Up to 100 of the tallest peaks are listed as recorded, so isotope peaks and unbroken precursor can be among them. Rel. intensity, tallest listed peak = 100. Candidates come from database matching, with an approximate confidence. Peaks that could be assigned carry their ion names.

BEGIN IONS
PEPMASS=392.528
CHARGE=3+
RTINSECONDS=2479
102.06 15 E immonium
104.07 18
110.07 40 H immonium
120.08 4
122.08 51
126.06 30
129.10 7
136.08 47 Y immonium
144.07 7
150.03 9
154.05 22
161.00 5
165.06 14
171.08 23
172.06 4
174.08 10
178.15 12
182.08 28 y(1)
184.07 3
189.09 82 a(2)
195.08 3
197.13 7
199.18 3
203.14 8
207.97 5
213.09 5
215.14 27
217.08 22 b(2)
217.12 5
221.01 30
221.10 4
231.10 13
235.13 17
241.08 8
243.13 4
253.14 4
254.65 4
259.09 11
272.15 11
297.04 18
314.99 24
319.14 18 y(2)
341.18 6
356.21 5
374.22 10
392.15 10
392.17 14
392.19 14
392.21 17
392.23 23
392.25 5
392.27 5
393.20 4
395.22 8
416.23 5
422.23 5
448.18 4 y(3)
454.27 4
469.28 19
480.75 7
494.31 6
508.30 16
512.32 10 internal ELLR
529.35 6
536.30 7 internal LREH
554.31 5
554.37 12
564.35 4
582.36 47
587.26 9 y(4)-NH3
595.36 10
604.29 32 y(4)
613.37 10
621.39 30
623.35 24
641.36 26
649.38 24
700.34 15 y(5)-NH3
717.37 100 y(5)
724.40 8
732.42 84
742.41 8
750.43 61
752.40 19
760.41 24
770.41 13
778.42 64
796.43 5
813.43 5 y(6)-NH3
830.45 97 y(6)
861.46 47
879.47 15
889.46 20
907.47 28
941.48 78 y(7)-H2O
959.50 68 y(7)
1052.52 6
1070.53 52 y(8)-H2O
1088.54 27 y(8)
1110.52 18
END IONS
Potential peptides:
#1 SEELLREHY, 0.99
Modified residues: none
Explained intensity: 38%
Cleavages seen: 8 of 8
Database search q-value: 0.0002
Source protein: Nucleoside diphosphate kinase 3 (NME3, Q13232)
Position in protein: 61-69
Protein's organism: Homo sapiens
Precursor neutral mass: 1174.562 Da

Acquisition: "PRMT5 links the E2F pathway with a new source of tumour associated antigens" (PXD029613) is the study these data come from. The sample material stems from Homo sapiens. The sample: strain: HCT116; material: colon cancer cells. Enzyme field: none; sample not digested. Spectra were acquired on Orbitrap Fusion Lumos.